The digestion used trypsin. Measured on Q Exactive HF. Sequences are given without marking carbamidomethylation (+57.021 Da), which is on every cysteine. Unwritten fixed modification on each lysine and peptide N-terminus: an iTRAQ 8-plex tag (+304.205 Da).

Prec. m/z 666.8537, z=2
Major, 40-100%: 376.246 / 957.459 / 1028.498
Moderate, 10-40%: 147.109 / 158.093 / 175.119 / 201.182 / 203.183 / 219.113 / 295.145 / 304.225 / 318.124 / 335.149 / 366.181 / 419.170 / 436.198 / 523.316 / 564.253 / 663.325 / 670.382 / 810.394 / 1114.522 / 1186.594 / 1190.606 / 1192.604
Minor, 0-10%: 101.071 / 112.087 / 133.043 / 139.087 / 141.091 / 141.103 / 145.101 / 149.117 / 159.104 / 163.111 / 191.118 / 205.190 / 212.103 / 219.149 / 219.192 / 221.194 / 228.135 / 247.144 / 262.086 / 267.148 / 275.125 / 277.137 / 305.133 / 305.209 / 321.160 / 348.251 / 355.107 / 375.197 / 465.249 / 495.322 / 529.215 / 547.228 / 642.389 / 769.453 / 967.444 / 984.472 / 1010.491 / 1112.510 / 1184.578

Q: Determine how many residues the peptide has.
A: Residue count: 8.

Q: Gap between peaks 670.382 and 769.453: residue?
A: The distance between the peaks is 99.071, which fits the residue mass of valine (V), 99.068.

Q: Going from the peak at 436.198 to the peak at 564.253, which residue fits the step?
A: Gap of 128.055 observed, consistent with residue mass 128.059 for glutamine (Q).

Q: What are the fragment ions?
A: imm Q = 101.071, imm R-17 = 112.087, imm C(cam) = 133.043, y1-17 = 158.093, y1 = 175.119, int FV-28 = 219.149, int VQ = 228.135, int FV = 247.144, int TC = 262.086, int FF-28 = 267.148, int FF = 295.145, y2-17 = 318.124, y2 = 335.149, a1 = 348.251, b1 = 376.246, y3-17 = 419.170, y3 = 436.198, a2 = 495.322, b2 = 523.316, y4-17 = 547.228, y4 = 564.253, a3 = 642.389, y5 = 663.325, b3 = 670.382, b4 = 769.453, y6 = 810.394, y7 = 957.459

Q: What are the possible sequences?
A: AFFVQTCR
Confidence in the match: 0.99
Other candidates: none close

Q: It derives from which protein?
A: High mobility group protein B3 (HMGB3, A0A452E4C6), residues 35 to 42 (other genes whose proteins hold it: 9).

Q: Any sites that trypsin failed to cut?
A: Count: 0.

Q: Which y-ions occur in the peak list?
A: y1, y2, y3, y4, y5, y6 and y7.